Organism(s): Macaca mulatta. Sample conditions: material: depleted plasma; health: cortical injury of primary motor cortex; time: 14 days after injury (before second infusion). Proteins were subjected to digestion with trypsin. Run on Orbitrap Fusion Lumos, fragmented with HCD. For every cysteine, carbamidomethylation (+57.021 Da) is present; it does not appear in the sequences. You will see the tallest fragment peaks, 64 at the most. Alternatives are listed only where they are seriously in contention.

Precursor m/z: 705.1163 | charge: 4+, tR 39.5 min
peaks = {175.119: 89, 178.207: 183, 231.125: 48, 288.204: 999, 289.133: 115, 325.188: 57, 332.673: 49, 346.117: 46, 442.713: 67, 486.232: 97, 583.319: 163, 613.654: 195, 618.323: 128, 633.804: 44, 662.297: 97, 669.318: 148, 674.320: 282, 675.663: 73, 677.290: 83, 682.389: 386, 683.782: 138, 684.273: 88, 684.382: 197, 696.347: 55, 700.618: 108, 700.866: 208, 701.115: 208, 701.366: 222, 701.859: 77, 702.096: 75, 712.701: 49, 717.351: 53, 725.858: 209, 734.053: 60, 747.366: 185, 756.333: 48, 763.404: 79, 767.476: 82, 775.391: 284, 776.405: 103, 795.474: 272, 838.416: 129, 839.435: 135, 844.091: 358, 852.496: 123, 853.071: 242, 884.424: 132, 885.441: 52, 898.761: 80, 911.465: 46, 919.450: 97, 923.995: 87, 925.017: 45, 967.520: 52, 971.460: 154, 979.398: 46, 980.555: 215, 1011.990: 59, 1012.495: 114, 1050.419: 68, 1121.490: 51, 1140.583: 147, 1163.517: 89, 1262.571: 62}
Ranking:
1) RPSEIVIGQCKVIATGHSHESQDLR | firm, 99%
Modified residues: only the fixed ones
Formula: C118H197N39O39S
Calculated monoisotopic mass: 2816.4352 Da
Precursor mass error: +0.3 ppm
Bonds covered: 16 of 24
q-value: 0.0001
Measured neutral mass: 2816.436 Da
Matched peaks:
288.204,y2
682.389,b6
844.091,b23^3+
775.391,y14^2+
795.474,b7
701.366,p-17^4+ 2nd isotope
980.555,b9
725.858,y13^2+
700.866,p-17^4+
701.115,p-17^4+ isotope
684.382,b12^2+
747.366,y6
583.319,b5
971.460,y8
669.318,y12^2+
1140.583,b10
839.435,y15^2+
884.424,y7
618.323,y5
852.496,b8
289.133,internal CK
1012.495,y18^2+ isotope
700.618,p-18^4+
486.232,y8^2+
919.450,y16^2+
175.119,y1
923.995,b17^2+
767.476,a7
442.713,y7^2+
734.053,b20^3+
1011.990,y18^2+
717.351,y13-17^2+
967.520,b18^2+
712.701,y19^3+
346.117,internal GQC
633.804,y11^2+